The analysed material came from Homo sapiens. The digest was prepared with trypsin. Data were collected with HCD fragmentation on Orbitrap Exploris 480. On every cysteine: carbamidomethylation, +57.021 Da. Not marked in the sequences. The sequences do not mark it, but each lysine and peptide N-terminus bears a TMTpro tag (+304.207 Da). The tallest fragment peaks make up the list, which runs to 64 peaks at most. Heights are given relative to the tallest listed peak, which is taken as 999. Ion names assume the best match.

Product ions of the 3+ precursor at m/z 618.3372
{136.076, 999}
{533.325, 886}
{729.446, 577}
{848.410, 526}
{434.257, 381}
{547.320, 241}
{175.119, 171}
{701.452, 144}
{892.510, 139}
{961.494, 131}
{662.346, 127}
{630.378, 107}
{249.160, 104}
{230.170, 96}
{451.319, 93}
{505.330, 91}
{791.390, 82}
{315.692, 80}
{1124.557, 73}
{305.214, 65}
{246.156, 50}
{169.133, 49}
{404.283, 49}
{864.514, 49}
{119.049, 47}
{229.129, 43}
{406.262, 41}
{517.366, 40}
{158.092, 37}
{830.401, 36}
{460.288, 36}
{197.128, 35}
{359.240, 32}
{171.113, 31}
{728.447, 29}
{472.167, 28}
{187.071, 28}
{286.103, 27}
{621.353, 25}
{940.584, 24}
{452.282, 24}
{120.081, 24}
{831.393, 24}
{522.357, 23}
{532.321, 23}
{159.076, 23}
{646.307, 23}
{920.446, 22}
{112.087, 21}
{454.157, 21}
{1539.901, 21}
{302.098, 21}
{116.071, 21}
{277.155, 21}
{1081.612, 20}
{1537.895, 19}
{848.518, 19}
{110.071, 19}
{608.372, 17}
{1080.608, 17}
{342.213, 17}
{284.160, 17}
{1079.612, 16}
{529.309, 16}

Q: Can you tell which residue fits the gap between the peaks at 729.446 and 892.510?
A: Gap of 163.064 observed, consistent with residue mass 163.063 for tyrosine (Y).

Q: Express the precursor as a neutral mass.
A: Neutral mass: 1851.990 Da; formula: (m/z − 1.00728) × 3.

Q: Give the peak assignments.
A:
175.119: y_1
246.156: y_2
359.240: y_3
460.288: y_4
547.320: y_5
662.346: y_6
791.390: y_7
848.410: y_8
961.494: y_9
1124.557: y_10
434.257: b_1
533.325: b_2
630.378: b_3
729.446: b_4
892.510: b_5
158.092: y_1-17
229.129: y_2-17
342.213: y_3-17
529.309: y_5-18
830.401: y_8-18
406.262: a_1
505.330: a_2
701.452: a_4
864.514: a_5
159.076: int. GE-28
169.133: int. VP-28
171.113: int. IG
187.071: int. GE
197.128: int. VP
249.160: int. YI-28
277.155: int. YI
302.098: int. GED
112.087: imm R-17
136.076: imm Y
305.214: intact tag

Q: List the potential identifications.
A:
* EVPVYIGEDSTIAR | 0.99

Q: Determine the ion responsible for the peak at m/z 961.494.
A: That's y_9 at m/z 961.494, in other words the last 9 residues (IGEDSTIAR), charge 1+.